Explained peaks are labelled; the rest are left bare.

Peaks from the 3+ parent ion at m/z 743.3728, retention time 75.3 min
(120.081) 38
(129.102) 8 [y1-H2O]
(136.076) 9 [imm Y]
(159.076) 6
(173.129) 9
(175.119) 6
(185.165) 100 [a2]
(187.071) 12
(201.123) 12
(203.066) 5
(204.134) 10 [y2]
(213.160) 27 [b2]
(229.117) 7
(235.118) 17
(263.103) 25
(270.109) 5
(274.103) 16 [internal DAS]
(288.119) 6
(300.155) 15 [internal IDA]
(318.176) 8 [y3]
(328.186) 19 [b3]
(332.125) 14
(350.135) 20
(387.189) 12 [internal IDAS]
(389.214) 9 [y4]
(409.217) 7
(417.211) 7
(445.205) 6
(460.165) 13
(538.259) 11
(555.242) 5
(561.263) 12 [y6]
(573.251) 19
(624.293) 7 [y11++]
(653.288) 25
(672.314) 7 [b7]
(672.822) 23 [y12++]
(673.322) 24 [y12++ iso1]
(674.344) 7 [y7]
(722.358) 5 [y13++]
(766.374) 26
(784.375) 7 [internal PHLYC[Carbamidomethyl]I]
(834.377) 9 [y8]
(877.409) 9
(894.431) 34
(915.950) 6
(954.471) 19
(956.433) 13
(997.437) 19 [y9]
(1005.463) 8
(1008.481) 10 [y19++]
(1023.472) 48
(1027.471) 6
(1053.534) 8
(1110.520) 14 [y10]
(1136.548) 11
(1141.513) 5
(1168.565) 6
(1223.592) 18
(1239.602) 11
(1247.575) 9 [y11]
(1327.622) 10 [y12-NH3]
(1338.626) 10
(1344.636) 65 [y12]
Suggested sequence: VIDASGELVPHLYC[Carbamidomethyl]IGDANGK
Est. probability: 0.99
PTMs: carbamidomethylation on C14
Precursor mass error: +1.0 ppm
Cleavages seen: 14 of 20
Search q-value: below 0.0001
From protein: dihydrolipoyl dehydrogenase (A0A3Q7ENY7)
Neutral mass: 2227.097 Da

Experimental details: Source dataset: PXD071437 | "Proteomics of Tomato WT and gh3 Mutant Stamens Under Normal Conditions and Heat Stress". Species: Solanum lycopersicum. Experimental condition: strain: Micro-Tom; material: stamens from 10 mm floral buds. Enzyme: trypsin. What were the spectra measured on? Q Exactive.